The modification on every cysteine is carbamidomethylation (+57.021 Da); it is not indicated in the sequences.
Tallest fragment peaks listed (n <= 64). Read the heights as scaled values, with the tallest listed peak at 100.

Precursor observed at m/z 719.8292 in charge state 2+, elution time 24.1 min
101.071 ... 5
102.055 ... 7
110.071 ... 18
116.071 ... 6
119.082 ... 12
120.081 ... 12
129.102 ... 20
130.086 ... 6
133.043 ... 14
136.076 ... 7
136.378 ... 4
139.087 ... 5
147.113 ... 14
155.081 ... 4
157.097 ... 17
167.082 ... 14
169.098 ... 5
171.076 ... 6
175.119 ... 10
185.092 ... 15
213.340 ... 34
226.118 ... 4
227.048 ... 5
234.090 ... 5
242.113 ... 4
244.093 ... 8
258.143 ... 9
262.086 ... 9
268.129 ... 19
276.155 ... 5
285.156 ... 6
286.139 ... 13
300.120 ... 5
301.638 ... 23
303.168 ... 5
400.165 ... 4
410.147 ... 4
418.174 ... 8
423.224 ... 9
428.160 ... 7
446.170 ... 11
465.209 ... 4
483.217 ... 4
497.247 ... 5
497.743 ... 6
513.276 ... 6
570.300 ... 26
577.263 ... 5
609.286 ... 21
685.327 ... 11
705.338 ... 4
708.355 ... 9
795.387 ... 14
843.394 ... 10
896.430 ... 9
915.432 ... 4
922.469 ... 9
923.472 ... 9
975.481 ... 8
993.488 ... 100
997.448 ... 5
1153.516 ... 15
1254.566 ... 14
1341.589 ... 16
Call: PSTCPTSVGEFEK [very strong, 99%]
Mass error: -0.5 ppm; Explained intensity: 61%; Bonds covered: 11 of 12; Neutral mass: 1437.644 Da; Stretches of unproven order: G9-E10
Ion assignments:
- 993.488: y(9)
- 609.286: y(5)
- 129.102: y(1)-H2O
- 268.129: b(3)-H2O
- 157.097: a(2)
- 1341.589: y(12)
- 185.092: b(2)
- 1153.516: y(10)
- 1254.566: y(11)
- 133.043: C(cam) immonium
- 147.113: y(1)
- 167.082: b(2)-H2O
- 795.387: y(7)
- 286.139: b(3)
- 120.081: F immonium
- 446.170: b(4)
- 423.224: y(3)
- 708.355: y(6)
- 896.430: y(8)
- 262.086: int TC
- 258.143: a(3)
- 418.174: a(4)
- 975.481: y(9)-H2O
- 428.160: b(4)-H2O
- 102.055: E immonium
- 130.086: y(1)-NH3
- 276.155: y(2)
- 497.247: y(9)++
- 577.263: y(10)++
- 234.090: int TC-CO

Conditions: Species sampled: Xenopus laevis. The sample: material: calvaria bone (frontoparietal); time: stage NF60 (metamorphic tadpole). Proteins were cut into peptides with trypsin. Instrument and fragmentation method: Q Exactive HF-X, HCD.